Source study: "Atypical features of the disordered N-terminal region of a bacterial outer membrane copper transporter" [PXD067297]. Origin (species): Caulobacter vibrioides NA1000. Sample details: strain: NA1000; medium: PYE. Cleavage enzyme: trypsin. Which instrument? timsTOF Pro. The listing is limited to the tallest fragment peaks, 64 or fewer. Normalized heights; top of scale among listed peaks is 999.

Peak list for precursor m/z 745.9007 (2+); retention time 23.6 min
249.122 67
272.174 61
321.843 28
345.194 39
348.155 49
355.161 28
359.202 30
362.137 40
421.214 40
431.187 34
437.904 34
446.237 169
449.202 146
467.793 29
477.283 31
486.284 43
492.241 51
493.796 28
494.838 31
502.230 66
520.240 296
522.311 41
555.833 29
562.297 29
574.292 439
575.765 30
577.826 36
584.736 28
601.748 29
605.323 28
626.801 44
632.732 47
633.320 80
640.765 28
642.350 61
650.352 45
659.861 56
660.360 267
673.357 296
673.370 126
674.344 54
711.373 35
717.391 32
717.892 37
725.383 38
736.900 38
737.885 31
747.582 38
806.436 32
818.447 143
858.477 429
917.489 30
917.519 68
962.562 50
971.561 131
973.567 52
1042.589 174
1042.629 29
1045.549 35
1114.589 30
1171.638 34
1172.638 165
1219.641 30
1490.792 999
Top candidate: ATFEALK(cam)VQSSPR
Est. probability: 90%
Alternative assignments: none
Formula: C65H107N19O21
Monoisotopic mass: 1489.7889 Da
Matched intensity: 69%
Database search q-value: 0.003
From protein: Small ribosomal subunit protein uS5 (rpsE, B8H4F1)
Position in protein: 160-172
Species: Caulobacter vibrioides
Order not fixed by the main ion series: A1-T2, P12-R13
Peak identities:
249.122	int(TF)
272.174	y2
348.155	int(FEA)
359.202	y3
431.187	b4-H2O
446.237	y4
449.202	b4
477.283	y8-H2O²⁺
486.284	y8²⁺
492.241	a5
502.230	b5-H2O
520.240	b5
574.292	y5
633.320	b6
659.861	y11²⁺
673.357	y6
736.900	prec-H2O²⁺
818.447	b7
858.477	y7
917.519	b8
971.561	y8
1042.589	y9
1045.549	b9
1114.589	b10-H2O
1171.638	y10
1219.641	b11
1490.792	prec